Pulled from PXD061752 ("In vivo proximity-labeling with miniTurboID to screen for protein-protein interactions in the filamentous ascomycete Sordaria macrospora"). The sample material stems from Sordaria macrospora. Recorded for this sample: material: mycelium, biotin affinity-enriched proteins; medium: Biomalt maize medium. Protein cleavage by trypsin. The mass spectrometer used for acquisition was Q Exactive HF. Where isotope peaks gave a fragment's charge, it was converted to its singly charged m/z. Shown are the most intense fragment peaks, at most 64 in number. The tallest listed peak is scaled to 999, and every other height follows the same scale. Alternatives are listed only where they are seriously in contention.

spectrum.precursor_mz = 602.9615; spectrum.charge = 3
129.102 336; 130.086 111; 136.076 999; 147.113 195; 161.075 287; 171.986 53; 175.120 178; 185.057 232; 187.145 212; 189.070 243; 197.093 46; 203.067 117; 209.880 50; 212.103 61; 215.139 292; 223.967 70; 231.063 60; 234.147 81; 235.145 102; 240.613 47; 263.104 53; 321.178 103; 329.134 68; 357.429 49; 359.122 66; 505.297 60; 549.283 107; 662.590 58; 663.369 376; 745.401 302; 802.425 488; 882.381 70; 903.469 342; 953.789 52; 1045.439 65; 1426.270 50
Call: DDQVMHGVYVGTALSSK - 99%
Modified residues: none
Matched intensity: 48%
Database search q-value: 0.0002
Source protein: Alanine--tRNA ligase (ALA1, A0A8S8ZG11)
Location: 1030-1046
Protein's organism: Sordaria macrospora
Observed mass: 1805.863 Da
Annotated peaks:
129.102 336 [y1-H2O]; 130.086 111 [y1-NH3]; 136.076 999 [Imm-Y]; 147.113 195 [y1]; 161.075 287 [none]; 171.986 53 [none]; 175.120 178 [none]; 185.057 232 [none]; 187.145 212 [none]; 189.070 243 [none]; 197.093 46 [none]; 203.067 117 [a2]; 209.880 50 [none]; 212.103 61 [none]; 215.139 292 [none]; 223.967 70 [none]; 231.063 60 [b2]; 234.147 81 [y2]; 235.145 102 [none]; 240.613 47 [none]; 263.104 53 [none]; 321.178 103 [y3]; 329.134 68 [none]; 357.429 49 [none]; 359.122 66 [b3]; 505.297 60 [y5]; 549.283 107 [none]; 662.590 58 [none]; 663.369 376 [y7]; 745.401 302 [y8-NH3]; 802.425 488 [none]; 882.381 70 [b8]; 903.469 342 [none]; 953.789 52 [none]; 1045.439 65 [b9]; 1426.270 50 [none]